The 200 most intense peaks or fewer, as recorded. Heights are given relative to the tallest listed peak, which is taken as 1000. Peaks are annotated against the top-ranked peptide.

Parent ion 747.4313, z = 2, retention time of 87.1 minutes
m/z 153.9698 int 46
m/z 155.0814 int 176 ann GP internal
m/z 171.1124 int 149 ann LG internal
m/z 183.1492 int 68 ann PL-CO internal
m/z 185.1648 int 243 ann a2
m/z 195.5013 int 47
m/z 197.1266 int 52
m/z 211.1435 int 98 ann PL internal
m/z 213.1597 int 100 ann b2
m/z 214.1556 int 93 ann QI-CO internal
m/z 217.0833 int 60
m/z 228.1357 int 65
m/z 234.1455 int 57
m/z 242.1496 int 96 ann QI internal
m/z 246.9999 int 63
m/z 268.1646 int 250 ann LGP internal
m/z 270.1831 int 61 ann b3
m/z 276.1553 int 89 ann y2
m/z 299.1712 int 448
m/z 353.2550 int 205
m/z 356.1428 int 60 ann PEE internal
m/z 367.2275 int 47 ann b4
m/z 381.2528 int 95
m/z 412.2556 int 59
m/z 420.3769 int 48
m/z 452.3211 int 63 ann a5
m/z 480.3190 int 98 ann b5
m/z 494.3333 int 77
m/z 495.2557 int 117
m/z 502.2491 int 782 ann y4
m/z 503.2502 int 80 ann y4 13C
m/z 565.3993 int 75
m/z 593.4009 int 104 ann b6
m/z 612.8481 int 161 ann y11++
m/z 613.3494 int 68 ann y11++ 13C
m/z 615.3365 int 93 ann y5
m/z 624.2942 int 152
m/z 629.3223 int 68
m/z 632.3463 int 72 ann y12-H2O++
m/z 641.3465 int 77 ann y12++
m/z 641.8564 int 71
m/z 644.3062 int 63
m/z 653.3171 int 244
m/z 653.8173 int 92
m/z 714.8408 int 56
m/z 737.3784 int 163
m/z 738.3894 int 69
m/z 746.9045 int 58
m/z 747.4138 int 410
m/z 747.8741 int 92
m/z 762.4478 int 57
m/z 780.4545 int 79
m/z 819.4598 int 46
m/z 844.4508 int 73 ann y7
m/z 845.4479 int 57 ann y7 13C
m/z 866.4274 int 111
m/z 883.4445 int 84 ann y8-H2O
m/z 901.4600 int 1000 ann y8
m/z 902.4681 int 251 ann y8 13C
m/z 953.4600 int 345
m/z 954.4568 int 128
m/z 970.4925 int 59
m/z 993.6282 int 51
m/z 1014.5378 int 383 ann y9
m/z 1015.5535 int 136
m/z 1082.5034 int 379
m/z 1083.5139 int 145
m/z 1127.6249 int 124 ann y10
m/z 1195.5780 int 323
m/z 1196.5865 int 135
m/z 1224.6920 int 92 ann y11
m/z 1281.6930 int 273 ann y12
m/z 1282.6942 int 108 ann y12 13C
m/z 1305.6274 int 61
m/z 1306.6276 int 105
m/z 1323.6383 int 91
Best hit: VLGPLIGTQIPEEK (prob. 99%)
Chemical formula: C68H116N16O21
Monoisotopic mass: 1492.8501 Da
Cleavages seen: 9 of 13
Taxon: Cricetulus griseus
Observed mass: 1492.848 Da

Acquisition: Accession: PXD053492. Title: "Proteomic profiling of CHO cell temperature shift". This sample is of Cricetulus griseus origin. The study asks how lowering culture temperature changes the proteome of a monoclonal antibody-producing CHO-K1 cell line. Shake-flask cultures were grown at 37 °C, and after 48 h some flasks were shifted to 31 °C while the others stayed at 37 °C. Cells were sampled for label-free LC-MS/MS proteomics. Recorded for this sample: strain: CHO-K1 (monoclonal antibody producing); material: cells; medium: SFM-II; treatment: 37 °C (no shift). Protease: trypsin. Setup: Orbitrap Eclipse, HCD.